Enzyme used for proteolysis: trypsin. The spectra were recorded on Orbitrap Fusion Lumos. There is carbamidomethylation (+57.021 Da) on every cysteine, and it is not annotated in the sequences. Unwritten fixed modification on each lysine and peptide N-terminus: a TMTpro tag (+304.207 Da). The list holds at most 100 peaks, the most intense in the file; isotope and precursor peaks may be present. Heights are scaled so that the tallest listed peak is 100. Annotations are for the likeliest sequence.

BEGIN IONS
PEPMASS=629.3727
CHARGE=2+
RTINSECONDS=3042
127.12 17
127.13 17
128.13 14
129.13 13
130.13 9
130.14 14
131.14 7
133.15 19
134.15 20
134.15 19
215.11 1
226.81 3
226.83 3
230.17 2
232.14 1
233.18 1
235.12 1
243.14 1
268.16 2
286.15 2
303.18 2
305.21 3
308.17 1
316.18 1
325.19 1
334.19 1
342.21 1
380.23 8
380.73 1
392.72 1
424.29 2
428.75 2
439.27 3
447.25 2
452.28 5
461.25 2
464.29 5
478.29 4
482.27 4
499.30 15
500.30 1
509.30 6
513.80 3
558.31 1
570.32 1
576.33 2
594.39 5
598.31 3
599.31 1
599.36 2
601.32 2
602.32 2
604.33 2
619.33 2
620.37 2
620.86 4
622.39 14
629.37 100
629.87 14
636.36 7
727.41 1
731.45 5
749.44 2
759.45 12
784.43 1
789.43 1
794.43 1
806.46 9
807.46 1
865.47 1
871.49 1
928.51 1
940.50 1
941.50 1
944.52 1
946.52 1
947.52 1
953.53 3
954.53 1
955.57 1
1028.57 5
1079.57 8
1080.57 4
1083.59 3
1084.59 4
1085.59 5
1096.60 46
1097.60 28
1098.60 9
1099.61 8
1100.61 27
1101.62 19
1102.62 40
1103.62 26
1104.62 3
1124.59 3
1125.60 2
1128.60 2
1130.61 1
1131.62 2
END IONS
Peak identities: 127.12 reporter, 127.13 reporter, 128.13 reporter, 129.13 reporter, 130.13 reporter, 130.14 reporter, 131.14 reporter, 133.15 reporter, 134.15 reporter, 134.15 reporter, 215.11 y2-NH3, 232.14 y2, 268.16 internal-PVA, 286.15 y3-NH3, 303.18 y3, 305.21 intact tag, 308.17 internal-GIH, 325.19 internal-PVAG, 334.19 internal-HPV, 380.23 b4(2+), 380.73 b4(2+) 13C, 424.29 a1, 428.75 b5(2+), 452.28 b1, 478.29 b6(2+), 482.27 y5-NH3, 499.30 y5, 500.30 y5 13C, 509.30 b2, 513.80 b7(2+), 594.39 a3, 619.33 y6-NH3, 620.37 precursor-H2O(2+), 620.86 precursor-NH3(2+), 622.39 b3, 629.37 precursor(2+), 629.87 precursor(2+) 13C, 636.36 y6, 731.45 a4, 749.44 y7, 759.45 b4, 789.43 y8-NH3, 806.46 y8, 807.46 y8 13C, 955.57 b6
Best match: FGIHPVAGR 0.99
Error: -0.5 ppm; Bond coverage: 7 of 8; Precursor neutral mass: 1256.731 Da; Residues the ladder does not order: G8-R9